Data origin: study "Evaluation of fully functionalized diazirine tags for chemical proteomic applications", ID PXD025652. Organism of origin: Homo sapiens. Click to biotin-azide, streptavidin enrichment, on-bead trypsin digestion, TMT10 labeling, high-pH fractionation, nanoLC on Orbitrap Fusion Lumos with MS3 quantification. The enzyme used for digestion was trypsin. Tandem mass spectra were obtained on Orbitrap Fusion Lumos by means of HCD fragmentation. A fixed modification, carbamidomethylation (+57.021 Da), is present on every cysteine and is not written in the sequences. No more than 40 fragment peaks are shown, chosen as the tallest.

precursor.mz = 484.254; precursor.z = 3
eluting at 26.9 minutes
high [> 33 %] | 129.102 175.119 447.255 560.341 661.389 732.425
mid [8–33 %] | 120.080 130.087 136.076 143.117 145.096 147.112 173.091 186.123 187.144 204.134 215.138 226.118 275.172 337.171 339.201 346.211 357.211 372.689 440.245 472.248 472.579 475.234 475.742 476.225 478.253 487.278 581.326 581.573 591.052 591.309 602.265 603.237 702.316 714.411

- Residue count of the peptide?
  Residues: 14.

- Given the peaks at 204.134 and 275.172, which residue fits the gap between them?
  The observed gap, 71.038, agrees with the residue mass of alanine (A), 71.037.

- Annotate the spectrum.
  y1+ at 147.112 | y2+ at 204.134 | y3+ at 275.172 | y4+ at 346.211 | y5+ at 447.255 | y6+ at 560.341 | y7+ at 661.389 | y8+ at 732.425 | y1-H2O+ at 129.102 | y1-NH3+ at 130.087 | y2-H2O+ at 186.123 | y8-H2O+ at 714.411 | b5-H2O+ at 602.265 | b5-NH3+ at 603.237 | b6-NH3+ at 702.316 | parent-H2O+++ at 478.253 | internal AT-CO at 145.096 | internal AT at 173.091 | internal TL-CO at 187.144 | internal TL at 215.138 | internal LTAA at 357.211

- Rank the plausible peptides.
  QM(+15.99)KSEVATLTAAGK
Certainty: 99%

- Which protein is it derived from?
  ATP synthase F(1) complex subunit gamma, mitochondrial (ATP5F1C, P36542), residues 113 to 126.

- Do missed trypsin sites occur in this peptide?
  Missed cleavages: 1; C-terminal to K3.

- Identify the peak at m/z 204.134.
  For m/z 204.134, the assignment is y2+: the last 2 residues (GK), charge 1+.

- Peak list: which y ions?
  y1, y2, y3, y4, y5, y6, y7 and y8.